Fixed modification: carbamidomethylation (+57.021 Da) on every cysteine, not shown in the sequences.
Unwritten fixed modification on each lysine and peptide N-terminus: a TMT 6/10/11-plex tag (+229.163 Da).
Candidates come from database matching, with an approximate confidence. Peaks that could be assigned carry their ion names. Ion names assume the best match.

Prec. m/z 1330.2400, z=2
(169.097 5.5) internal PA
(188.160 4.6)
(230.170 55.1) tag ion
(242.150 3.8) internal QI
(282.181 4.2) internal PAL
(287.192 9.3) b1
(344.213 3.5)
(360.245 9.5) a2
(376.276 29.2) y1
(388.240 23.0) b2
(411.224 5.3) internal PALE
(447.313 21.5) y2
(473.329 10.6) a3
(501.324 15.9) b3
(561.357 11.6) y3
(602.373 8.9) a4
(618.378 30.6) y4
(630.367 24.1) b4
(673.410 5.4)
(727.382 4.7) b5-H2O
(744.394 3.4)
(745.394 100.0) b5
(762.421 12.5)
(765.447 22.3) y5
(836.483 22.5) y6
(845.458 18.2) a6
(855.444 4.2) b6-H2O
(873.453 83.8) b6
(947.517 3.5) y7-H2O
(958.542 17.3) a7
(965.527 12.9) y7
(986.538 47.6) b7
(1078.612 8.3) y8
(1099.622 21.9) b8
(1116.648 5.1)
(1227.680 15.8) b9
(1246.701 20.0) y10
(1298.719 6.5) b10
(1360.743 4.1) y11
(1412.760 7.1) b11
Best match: GTLEDQIIQANPALEAFGNAK picked at isotope +1
Confidence: fairly confident
Modified residues: only the fixed ones
Matched intensity: 95%
Order not shown by the fragments: P12-A13

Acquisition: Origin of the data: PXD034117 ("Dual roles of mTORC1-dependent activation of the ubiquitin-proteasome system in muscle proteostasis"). Organism: Mus musculus. Digest: trypsin. MS/MS acquired on Q Exactive HF.